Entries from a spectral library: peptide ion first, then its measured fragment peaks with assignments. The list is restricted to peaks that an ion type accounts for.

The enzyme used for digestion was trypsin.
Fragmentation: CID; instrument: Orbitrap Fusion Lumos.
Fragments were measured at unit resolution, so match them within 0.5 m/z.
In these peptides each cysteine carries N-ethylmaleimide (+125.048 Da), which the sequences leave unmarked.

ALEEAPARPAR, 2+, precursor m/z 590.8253
* 369.67/999 y7^2+
* 650.18/598 y6-NH3
* 434.14/499 y8^2+
* 343.16/270 y3
* 1006.34/253 b10
* 838.29/235 b8
* 667.19/198 y6
* 721.19/191 y7-NH3
* 581.74/154 prec-H2O^2+
* 498.72/149 y9^2+
* 850.34/115 y8-NH3
* 425.16/115 b4-H2O or y8-H2O^2+
* 334.09/110 y6^2+
* 979.34/95 y9-NH3
* 443.09/95 b4
* 553.17/74 y5-NH3
* 738.16/66 y7
* 175.10/50 y1
* 185.18/43 b2
* 513.96/41 b5
* 314.21/37 b3
* 482.22/36 y4-NH3
* 651.20/33 y6-NH3 isotope
* 996.39/29 y9
* 867.37/23 y8
* 415.18/21 a4
* 481.14/21 y4-H2O
Match confidence: almost certain, 99%

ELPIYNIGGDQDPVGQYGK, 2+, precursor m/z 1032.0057
* 910.64/999 y17^2+
* 1220.60/618 y12
* 748.22/318 y7
* 1447.49/208 y14
* 825.22/181 b7-H2O
* 1106.25/167 y10
* 1163.47/163 y11
* 1333.56/139 y13
* 843.14/137 b7
* 1610.64/131 y15
* 1315.63/128 b12
* 863.16/123 y8
* 552.14/117 y5
* 805.66/91 y15^2+
* 1696.70/88 b16
* 1511.53/80 b14
* 713.05/59 b6-NH3
* 1072.21/56 b10
* 616.15/54 b5
* 1146.25/52 y11-NH3
* 712.06/48 b6-H2O
* 991.34/44 y9
* 598.28/42 b5-H2O
* 1202.32/40 y12-H2O
* 367.12/40 y3
* 1088.30/36 y10-H2O
* 844.14/33 b7 isotope
* 1859.77/31 b17
* 973.27/31 y9-H2O
* 495.27/31 y4
* 967.32/30 y18^2+
Match confidence: almost certain, 99%